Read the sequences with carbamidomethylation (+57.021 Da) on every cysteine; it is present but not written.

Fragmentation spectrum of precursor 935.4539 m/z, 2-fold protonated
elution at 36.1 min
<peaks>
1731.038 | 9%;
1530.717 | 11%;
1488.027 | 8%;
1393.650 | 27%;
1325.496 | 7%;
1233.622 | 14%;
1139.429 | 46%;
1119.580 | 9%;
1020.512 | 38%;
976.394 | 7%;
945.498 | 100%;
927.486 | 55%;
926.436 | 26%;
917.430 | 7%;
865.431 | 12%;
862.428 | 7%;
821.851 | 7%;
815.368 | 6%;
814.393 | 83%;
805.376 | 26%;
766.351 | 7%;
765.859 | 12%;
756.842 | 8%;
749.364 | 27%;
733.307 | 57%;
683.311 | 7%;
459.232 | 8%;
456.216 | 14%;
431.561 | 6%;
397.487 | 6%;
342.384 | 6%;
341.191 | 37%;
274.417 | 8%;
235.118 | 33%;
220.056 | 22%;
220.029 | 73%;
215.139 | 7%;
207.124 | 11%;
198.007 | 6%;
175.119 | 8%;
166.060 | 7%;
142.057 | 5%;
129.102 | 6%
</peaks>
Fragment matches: 341.191 (y3) | 456.216 (y4) | 749.364 (y7) | 1020.512 (y10) | 1119.580 (y11) | 1233.622 (y12) | 1393.650 (y13) | 1530.717 (y14) | 765.859 (y14++) | 129.102 (y1-H2O) | 805.376 (y15-H2O++) | 459.232 (b4-H2O) | 733.307 (b6-H2O) | 756.842 (b14-NH3++) | 215.139 (a2) | 926.436 (p-H2O++) | 207.124 (int(PH-CO)) | 235.118 (int(PH))
Sequence: ELPHCNVGTIGHVDHGK - confident
Molecular formula: C79H124N26O25S | Precursor error: -1.0 ppm | Matched intensity: 42% | Bond coverage: 8 of 16 | Precursor neutral mass: 1868.893 Da | Residues the ladder does not order: E1-P3, G8-I10, G11-V13, H15-K17

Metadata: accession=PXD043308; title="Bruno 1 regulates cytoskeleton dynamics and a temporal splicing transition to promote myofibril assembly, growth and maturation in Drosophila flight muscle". The specimen is from Drosophila melanogaster. Sample details: material: flight muscle. The digestion used trypsin. For these measurements the instrument was Q Exactive HF and fragmentation was done by HCD.